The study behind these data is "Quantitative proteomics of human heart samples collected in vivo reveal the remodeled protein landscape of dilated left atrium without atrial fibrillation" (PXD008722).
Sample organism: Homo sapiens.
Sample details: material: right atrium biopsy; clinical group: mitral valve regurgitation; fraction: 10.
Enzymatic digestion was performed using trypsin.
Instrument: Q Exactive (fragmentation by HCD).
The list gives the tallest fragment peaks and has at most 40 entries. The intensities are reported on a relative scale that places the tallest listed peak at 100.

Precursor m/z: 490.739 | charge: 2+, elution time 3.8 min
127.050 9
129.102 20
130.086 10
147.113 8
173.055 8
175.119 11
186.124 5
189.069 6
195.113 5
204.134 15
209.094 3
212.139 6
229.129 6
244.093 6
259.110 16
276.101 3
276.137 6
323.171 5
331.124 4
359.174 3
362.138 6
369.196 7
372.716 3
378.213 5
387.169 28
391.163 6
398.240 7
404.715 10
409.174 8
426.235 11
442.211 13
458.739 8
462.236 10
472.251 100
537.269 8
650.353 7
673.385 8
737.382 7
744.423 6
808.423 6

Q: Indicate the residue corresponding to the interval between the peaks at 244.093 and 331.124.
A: The observed gap, 87.031, agrees with the residue mass of serine (S), 87.032.

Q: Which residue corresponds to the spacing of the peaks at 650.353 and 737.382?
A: The residue matching the gap of 87.029 is serine (S), residue mass 87.032.

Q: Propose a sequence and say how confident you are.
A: GDASLKM(ox)DK (confidence 0.99)

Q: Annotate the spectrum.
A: 129.10 (y1-H2O), 404.72 (y7^2), 130.09 (y1-NH3), 147.11 (y1), 173.06 (b2), 537.27 (y4), 673.39 (y6-CH4SO), 409.17 (y3), 458.74 (p-CH4SO^2), 369.20 (y6^2), 650.35 (y5), 737.38 (y6), 391.16 (y3-H2O), 808.42 (y7), 244.09 (b3), 744.42 (y7-CH4SO), 331.12 (b4), 372.72 (y7-CH4SO^2)

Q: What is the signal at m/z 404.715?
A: The peak at m/z 404.715 is assigned to y7^2, which represents the last 7 residues (ASLKMDK), charge 2+.